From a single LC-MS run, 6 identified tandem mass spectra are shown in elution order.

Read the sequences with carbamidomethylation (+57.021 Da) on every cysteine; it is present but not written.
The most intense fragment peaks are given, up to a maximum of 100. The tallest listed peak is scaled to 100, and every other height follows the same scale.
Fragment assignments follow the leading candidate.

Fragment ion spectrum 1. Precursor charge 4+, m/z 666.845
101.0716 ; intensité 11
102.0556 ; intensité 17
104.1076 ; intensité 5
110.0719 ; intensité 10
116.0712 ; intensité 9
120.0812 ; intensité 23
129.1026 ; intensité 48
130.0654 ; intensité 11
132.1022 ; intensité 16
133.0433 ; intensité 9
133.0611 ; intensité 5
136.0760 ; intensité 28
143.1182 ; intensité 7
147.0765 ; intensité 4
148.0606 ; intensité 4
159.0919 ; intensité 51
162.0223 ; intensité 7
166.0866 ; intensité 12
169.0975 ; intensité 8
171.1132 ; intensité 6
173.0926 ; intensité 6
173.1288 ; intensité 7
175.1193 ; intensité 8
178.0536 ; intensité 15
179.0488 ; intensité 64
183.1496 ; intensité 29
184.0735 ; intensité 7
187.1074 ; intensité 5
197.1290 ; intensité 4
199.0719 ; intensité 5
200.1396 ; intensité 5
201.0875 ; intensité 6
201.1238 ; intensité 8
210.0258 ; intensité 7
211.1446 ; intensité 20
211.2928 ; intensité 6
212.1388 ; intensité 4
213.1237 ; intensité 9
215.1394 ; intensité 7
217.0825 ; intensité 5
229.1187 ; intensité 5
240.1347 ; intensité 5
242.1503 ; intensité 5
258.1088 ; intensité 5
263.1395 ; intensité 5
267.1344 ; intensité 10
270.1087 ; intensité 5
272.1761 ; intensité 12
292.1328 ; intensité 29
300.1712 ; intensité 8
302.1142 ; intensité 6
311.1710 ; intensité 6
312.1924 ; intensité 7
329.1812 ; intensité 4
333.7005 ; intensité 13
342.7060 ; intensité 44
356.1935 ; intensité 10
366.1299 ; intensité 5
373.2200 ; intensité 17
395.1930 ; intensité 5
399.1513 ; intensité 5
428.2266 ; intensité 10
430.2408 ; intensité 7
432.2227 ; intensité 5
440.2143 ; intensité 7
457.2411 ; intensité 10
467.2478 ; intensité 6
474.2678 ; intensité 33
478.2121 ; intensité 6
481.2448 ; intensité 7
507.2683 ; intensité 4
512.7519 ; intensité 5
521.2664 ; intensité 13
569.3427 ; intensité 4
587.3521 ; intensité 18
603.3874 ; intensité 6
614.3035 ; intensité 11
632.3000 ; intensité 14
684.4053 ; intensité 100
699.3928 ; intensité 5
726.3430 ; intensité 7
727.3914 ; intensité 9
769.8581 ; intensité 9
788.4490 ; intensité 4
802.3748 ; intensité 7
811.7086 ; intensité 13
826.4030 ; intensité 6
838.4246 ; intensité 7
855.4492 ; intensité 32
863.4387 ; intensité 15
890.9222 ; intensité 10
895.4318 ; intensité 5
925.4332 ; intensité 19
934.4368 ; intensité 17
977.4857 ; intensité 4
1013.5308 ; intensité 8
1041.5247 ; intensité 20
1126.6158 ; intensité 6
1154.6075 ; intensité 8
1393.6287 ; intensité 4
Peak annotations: 101.07: imm. Q, 102.06: imm. E, 175.12: y1, 200.14: b2, 270.11: internal PGD, 311.17: b3-H2O, 312.19: internal PLT, 329.18: b3, 333.70: y6-H2O^2, 342.71: y6^2, 356.19: y3-NH3, 373.22: y3, 399.15: internal PGDE, 440.21: b4-NH3, 457.24: b4, 474.27: y4, 569.34: y5-H2O, 587.35: y5, 684.41: y6, 726.34: b7, 769.86: b14^2, 826.40: b15^2, 890.92: b16^2, 925.43: b17-H2O^2, 934.44: b17^2
Peptide call: KAEQPGDEPLSRDDLESIPLTPTR
Est. probability: 0.99
Also possible: -

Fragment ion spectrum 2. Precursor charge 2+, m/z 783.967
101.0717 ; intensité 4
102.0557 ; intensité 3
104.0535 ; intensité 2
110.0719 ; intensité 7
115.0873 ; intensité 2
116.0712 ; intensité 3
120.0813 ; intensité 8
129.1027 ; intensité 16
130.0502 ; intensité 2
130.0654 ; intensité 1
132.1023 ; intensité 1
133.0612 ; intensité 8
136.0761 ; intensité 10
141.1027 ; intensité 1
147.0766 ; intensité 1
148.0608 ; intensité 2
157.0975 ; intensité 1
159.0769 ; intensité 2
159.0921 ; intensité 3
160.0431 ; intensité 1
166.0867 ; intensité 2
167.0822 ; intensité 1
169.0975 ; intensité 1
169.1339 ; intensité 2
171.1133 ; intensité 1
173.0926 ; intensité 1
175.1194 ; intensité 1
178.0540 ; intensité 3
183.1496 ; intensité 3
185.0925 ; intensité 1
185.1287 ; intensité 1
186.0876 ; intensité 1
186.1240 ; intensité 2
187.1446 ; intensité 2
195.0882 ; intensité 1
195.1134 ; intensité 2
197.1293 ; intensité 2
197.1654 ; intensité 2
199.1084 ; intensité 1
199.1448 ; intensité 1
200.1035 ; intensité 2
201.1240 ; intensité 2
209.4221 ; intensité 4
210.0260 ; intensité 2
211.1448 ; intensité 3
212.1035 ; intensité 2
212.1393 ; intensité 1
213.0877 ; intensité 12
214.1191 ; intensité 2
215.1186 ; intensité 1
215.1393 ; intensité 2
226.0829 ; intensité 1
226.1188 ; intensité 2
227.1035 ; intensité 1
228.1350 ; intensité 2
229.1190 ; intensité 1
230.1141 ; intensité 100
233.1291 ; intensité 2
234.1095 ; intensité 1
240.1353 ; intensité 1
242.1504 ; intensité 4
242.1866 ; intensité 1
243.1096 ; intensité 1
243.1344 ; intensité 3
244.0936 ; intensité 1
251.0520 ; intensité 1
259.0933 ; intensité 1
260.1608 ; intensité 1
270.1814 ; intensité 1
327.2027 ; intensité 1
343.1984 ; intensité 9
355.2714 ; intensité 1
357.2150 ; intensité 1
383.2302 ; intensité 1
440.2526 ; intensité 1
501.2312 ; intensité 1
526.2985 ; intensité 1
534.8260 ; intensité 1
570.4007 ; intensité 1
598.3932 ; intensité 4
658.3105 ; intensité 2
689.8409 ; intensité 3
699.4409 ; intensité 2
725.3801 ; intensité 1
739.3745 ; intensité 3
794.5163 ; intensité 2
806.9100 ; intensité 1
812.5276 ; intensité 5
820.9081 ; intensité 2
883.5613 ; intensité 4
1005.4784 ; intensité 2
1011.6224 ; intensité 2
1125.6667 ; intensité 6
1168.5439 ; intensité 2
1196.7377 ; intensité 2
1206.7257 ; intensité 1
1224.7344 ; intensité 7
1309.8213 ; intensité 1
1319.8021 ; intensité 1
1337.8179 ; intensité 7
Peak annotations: 101.07: imm. Q, 129.10: internal GV-CO, 133.06: y1, 157.10: internal GV, 183.15: internal LP-CO, 185.13: internal IA, 186.09: internal QG, 187.14: internal TI-CO, 197.13: internal TI-H2O, 200.10: internal AQ, 201.12: internal LS, 211.14: internal LP, 212.10: y2-H2O, 213.09: y2-NH3, 214.12: internal GGV, 215.14: internal TI, 230.11: y2, 242.19: b2, 243.11: internal QGG, 270.18: internal GVL, 327.20: internal GGVL, 343.20: y3, 355.27: b3, 357.22: internal LSGV, 534.83: b11^2, 570.40: a6, 598.39: b6, 699.44: b7, 794.52: b8-H2O, 812.53: b8, 883.56: b9, 1011.62: b10, 1125.67: b12, 1196.74: a13, 1206.73: b13-H2O, 1224.73: b13, 1309.82: a14, 1319.80: b14-H2O, 1337.82: b14
Peptide call: KLLSGVTIAQGGVLPN
Est. probability: 0.99
Also possible: -

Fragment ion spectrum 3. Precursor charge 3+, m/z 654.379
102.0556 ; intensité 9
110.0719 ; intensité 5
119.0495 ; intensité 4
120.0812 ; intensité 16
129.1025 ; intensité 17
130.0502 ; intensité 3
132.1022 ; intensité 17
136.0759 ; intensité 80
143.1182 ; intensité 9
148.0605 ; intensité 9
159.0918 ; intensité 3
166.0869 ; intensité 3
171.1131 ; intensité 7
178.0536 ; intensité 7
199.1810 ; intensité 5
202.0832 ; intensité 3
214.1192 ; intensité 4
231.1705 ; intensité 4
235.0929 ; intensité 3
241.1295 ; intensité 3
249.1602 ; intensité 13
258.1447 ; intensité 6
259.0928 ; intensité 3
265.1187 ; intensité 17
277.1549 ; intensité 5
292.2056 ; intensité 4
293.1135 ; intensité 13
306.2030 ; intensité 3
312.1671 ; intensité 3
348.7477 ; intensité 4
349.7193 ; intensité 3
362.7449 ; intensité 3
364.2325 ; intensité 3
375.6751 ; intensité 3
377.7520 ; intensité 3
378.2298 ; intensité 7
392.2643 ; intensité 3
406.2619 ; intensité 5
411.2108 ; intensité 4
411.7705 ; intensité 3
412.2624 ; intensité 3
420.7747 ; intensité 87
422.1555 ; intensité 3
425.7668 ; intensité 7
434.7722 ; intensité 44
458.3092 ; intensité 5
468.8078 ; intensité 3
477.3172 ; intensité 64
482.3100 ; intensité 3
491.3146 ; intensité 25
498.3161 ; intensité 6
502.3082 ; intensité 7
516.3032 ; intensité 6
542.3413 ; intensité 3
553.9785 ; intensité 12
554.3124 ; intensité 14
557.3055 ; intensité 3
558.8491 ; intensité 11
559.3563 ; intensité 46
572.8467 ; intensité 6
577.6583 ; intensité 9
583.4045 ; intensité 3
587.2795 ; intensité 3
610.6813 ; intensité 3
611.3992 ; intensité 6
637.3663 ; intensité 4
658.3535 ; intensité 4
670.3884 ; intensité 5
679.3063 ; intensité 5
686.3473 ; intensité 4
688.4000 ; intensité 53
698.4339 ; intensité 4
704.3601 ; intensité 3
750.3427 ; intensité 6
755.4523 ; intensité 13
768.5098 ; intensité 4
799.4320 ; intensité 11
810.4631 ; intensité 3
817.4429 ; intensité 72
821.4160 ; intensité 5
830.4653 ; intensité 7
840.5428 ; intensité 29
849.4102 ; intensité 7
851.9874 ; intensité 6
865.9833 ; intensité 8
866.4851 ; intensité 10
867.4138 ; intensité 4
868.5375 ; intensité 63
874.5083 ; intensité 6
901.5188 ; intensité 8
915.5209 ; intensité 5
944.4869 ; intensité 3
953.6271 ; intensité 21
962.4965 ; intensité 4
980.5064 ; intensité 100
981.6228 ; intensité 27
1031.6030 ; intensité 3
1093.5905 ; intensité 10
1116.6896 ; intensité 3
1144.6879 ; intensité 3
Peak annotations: 102.06: imm. E, 132.10: y1, 136.08: imm. Y, 143.12: internal GL-CO, 171.11: internal GL, 214.12: b3, 231.17: y2, 249.16: internal IY-CO, 258.14: internal ISG, 259.09: internal EE, 265.12: internal YE-CO, 277.15: internal IY, 293.11: internal YE, 306.20: b6^2, 349.72: b7^2, 378.23: b8^2, 422.16: internal YEE, 425.77: b9-H2O^2, 434.77: b9^2, 458.31: y4, 482.31: b10-H2O^2, 491.31: b10^2, 498.32: b5, 559.36: y5, 572.85: b11^2, 583.40: a6, 611.40: b6, 637.37: b12^2, 670.39: y6-H2O, 688.40: y6, 698.43: b7, 755.45: b8, 799.43: y7-H2O, 810.46: y14^2, 817.44: y7, 830.47: b15^2, 840.54: a9, 865.98: b16^2, 866.49: b16^2 isotope, 868.54: b9, 874.51: y15^2, 915.52: b17^2, 953.63: a10, 962.50: y8-H2O, 980.51: y8, 981.62: b10, 1093.59: y9, 1116.69: a11, 1144.69: b11
Peptide call: GGVKRISGLIYEETRAVL
Est. probability: 0.99
Also possible: -

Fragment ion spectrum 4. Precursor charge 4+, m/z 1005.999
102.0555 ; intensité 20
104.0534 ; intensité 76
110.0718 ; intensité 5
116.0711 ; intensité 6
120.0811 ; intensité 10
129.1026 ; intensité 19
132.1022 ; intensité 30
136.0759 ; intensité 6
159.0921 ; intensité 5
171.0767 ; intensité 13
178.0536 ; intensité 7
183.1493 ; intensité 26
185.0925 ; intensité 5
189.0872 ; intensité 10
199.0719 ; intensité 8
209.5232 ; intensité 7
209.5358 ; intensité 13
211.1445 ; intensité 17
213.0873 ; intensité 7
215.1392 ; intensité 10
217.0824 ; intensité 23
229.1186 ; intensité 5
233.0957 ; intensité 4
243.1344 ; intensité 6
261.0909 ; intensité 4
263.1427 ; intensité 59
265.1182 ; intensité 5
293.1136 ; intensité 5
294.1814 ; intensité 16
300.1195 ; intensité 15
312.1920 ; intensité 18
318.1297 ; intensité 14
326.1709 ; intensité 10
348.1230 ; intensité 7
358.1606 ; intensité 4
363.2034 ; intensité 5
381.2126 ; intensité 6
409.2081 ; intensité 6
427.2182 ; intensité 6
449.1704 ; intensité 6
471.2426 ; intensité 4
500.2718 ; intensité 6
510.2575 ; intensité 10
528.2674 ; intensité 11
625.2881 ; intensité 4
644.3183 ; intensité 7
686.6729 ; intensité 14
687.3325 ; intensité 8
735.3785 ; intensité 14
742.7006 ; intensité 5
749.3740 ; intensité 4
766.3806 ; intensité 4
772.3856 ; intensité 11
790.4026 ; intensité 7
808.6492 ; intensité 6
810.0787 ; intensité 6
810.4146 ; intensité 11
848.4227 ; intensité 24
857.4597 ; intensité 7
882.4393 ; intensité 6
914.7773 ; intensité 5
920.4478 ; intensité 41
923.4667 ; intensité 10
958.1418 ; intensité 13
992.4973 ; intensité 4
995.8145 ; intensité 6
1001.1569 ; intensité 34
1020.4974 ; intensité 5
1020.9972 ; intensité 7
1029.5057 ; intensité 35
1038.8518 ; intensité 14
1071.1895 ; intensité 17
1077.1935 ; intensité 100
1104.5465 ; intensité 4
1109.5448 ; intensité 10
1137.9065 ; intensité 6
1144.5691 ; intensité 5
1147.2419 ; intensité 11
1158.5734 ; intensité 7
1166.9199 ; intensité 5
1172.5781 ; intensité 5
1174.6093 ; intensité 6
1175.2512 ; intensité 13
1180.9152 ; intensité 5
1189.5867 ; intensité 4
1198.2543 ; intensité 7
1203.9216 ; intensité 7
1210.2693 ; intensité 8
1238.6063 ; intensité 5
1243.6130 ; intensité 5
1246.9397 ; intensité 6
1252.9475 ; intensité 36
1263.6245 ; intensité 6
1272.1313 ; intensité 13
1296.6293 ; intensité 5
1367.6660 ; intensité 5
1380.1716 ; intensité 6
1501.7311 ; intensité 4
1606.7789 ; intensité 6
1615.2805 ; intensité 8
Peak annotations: 102.06: imm. E, 104.05: imm. M, 132.10: y1, 136.08: imm. Y, 171.08: internal TS-H2O, 183.15: internal PI-CO, 185.09: internal PD-CO, 189.09: internal TS, 199.07: internal DT-H2O, 211.14: internal PI, 213.09: internal PD, 215.14: internal IT, 217.08: internal DT, 229.12: internal LD, 233.10: internal EM-CO, 243.13: internal LE, 261.09: internal EM, 263.14: y2, 294.18: internal PIT-H2O, 300.12: internal TSE-H2O, 312.19: internal PIT, 318.13: internal TSE, 326.17: internal IDP, 348.12: internal SEM, 358.16: internal DLE, 427.22: internal DPIT, 449.17: internal TSEM, 471.24: internal DLEI, 528.27: internal PITSE, 686.67: b16^3, 735.38: b11^2, 772.39: b19^3, 790.40: y7, 810.08: b20^3, 810.41: b20^3 isotope, 848.42: b21^3, 920.45: b23^3, 923.47: b14^2, 958.14: b24^3, 1001.16: b25^3, 1020.50: b16-H2O^2, 1021.00: b16-NH3^2, 1029.51: b16^2, 1038.85: b26^3, 1077.19: b27^3, 1109.54: b28^3, 1147.24: b29^3, 1180.92: b30^3, 1252.95: b32^3, 1263.62: b21-NH3^2, 1272.13: b21^2, 1296.63: b33^3, 1380.17: b23^2, 1606.78: b27-NH3^2, 1615.28: b27^2
Peptide call: KLQEEERERRDNYVPDVSALDTDLEIDPITSEML isolated at M+2
Est. probability: 0.90
Also possible: -

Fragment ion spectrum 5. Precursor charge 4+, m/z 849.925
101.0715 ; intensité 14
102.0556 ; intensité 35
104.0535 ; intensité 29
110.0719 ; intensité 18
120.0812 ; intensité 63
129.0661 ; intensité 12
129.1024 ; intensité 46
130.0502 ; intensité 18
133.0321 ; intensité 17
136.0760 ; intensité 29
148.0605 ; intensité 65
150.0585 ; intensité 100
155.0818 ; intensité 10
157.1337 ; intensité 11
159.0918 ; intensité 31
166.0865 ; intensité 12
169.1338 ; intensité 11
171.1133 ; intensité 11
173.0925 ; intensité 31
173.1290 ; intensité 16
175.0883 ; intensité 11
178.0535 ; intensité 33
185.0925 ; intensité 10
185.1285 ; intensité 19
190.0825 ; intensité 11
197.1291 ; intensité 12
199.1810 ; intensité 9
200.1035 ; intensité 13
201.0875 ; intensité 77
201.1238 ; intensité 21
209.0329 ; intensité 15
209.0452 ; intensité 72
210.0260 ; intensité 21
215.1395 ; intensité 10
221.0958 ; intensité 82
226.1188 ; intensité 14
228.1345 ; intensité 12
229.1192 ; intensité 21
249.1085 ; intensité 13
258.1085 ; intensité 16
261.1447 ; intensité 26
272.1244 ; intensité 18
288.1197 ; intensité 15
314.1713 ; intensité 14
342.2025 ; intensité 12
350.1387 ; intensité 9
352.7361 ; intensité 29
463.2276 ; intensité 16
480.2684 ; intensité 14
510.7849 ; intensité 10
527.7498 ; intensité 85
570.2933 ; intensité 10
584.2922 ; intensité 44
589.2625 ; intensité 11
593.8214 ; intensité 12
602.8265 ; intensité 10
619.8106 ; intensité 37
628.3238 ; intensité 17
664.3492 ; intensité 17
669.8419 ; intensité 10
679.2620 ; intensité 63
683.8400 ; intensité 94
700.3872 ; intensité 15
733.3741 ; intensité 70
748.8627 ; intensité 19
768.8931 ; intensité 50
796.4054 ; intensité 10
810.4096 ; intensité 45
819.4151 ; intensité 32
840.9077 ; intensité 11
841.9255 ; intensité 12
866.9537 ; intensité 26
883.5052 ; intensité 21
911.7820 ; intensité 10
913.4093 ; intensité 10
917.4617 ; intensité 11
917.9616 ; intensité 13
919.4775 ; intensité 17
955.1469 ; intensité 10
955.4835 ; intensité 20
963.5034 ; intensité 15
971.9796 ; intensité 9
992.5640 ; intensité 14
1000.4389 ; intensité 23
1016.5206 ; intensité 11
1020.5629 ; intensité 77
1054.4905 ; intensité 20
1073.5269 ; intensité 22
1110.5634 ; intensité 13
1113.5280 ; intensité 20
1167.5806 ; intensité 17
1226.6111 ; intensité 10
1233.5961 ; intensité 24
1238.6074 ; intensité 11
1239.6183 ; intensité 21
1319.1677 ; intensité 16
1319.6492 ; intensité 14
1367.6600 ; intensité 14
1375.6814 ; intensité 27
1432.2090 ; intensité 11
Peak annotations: 101.07: imm. Q, 102.06: imm. E, 104.05: imm. M, 110.07: imm. H, 150.06: y1, 221.10: y2, 272.12: internal AEA, 314.17: internal EIA, 350.14: y3, 463.23: b8^2, 480.27: b4, 527.75: b9^2, 584.29: b10^2, 619.81: b11^2, 683.84: b12^2, 733.37: b13^2, 768.89: b14^2, 796.41: b7, 810.41: b15-H2O^2, 819.42: b15^2, 866.95: b16-H2O^2, 917.46: b26^3, 919.48: b17^2, 955.15: b27^3, 955.48: b27^3 isotope, 1016.52: b29^3, 1054.49: b9, 1167.58: b10, 1233.60: b23^2, 1238.61: b11, 1375.68: b26^2, 1432.21: b27^2
Peptide call: SRHVSTQEEIAQVATISANGDRDIGNLIAEAM
Est. probability: 0.99
Also possible: -

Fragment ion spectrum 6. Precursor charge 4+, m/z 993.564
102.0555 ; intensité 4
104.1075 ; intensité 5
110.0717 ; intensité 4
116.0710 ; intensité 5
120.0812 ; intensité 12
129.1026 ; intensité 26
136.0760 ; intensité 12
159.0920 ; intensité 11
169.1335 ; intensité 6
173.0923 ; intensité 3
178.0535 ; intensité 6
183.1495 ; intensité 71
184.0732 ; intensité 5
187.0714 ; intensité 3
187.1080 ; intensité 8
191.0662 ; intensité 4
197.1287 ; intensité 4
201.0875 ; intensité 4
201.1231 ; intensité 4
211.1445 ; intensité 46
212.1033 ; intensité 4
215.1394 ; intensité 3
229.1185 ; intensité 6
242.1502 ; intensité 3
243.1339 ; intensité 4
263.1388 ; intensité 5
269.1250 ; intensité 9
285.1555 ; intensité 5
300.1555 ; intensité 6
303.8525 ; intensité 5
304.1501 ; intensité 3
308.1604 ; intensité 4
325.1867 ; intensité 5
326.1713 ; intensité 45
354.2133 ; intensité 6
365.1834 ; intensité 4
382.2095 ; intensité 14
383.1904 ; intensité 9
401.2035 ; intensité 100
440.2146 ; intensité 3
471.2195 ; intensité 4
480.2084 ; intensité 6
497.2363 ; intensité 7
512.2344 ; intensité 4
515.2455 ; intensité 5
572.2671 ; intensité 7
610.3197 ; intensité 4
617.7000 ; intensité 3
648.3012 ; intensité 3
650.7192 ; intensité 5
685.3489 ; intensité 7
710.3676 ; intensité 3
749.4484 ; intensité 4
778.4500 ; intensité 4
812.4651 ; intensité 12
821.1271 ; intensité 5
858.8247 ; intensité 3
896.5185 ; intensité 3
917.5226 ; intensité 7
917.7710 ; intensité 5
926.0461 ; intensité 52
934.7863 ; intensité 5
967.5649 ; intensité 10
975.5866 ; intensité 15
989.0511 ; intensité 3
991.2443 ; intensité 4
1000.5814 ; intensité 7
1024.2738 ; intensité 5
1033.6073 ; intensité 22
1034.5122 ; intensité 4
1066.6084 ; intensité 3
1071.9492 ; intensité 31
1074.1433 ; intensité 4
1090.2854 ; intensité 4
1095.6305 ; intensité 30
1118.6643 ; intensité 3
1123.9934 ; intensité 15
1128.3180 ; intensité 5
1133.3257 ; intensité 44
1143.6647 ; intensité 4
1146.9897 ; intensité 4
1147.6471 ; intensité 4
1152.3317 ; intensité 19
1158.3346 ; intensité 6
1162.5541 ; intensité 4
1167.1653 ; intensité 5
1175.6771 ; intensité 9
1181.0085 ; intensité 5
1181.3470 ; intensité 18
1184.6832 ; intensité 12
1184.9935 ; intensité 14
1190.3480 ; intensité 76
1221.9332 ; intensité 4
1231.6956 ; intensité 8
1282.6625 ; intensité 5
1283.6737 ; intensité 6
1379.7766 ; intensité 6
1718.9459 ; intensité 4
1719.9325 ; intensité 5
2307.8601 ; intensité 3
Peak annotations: 102.06: imm. E, 169.13: b3-H2O^2, 183.15: internal PI-CO, 187.07: internal EG, 191.07: y2, 197.13: internal VP, 201.12: internal ID-CO, 211.14: internal PI, 212.10: internal NP, 215.14: internal EL-CO, 229.12: internal ID, 242.15: internal GAI, 243.13: internal EL, 269.13: internal GNP, 285.16: internal LGN, 300.16: internal DAL, 304.15: y3, 325.19: internal NPI, 326.17: internal PID, 382.21: internal LGNP, 383.19: y4-H2O, 401.20: y4, 440.21: internal NPID, 497.24: y5-H2O, 512.23: internal PVGEE, 515.25: y5, 572.27: y6, 617.70: b17^3, 650.72: b18^3, 685.35: y7, 812.47: b7, 821.13: b23^3, 858.82: b24^3, 896.52: b25^3, 917.52: b17-NH3^2, 926.05: b17^2, 967.56: b27^3, 975.59: b18^2, 1000.58: b28^3, 1033.61: b29^3, 1071.95: b30^3, 1095.63: b31^3, 1133.33: b32^3, 1152.33: b33^3, 1190.35: b34^3, 1282.66: y13, 1283.67: y13 isotope
Peptide call: KLIREGDVVKRTGAIVDVPVGEELLGRVVDALGNPIDG isolated at M+2
Est. probability: 0.90
Also possible: -

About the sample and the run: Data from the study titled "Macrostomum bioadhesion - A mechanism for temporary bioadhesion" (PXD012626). Species: Macrostomum lignano. The protease used was Lys-N. The fragmentation method was HCD, and the measurements were made on Q Exactive.